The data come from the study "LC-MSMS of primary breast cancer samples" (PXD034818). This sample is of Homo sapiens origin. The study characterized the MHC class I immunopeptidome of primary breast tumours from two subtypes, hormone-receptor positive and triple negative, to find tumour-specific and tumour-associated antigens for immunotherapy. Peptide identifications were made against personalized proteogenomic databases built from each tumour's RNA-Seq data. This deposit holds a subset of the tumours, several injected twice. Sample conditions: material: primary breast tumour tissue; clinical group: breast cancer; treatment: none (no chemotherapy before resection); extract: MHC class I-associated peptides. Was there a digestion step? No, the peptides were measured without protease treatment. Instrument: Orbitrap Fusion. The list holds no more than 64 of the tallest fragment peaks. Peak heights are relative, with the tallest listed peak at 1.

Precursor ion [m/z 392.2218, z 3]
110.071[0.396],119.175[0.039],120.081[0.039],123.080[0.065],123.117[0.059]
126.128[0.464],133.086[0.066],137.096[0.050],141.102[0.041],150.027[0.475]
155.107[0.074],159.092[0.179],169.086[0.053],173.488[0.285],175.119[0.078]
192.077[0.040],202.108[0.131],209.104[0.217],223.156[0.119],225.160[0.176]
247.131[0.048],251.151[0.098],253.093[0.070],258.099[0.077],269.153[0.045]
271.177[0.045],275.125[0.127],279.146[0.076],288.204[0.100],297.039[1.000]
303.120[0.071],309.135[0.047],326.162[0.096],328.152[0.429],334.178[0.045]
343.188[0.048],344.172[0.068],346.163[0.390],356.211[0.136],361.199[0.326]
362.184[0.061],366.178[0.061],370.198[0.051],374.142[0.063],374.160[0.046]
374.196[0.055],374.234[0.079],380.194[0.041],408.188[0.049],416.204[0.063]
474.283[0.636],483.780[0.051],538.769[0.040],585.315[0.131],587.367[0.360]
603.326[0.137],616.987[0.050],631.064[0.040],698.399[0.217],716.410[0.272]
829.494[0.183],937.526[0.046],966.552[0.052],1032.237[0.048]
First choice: AHHLELWRL
Certainty: almost certain, 99%
Modified residues: none
Chemical formula: C55H83N17O12
Calculated mass: 1173.6407 Da
Share of listed intensity explained: 41%
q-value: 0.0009
Protein: U3 small nucleolar RNA-associated protein 4 homolog (UTP4, Q969X6)
Order taken from the database: A1-H2, R8-L9
Peak annotations:
110.071: immonium H
159.092: immonium W
209.104: b2
271.177: y2-NH3
288.204: y2
328.152: b3-H2O
346.163: b3
362.184: internal-HLE-H2O
380.194: internal-HLE
474.283: y3
483.780: y7 2+
585.315: internal-ELWR
587.367: y4
698.399: y5-H2O
716.410: y5
829.494: y6
966.552: y7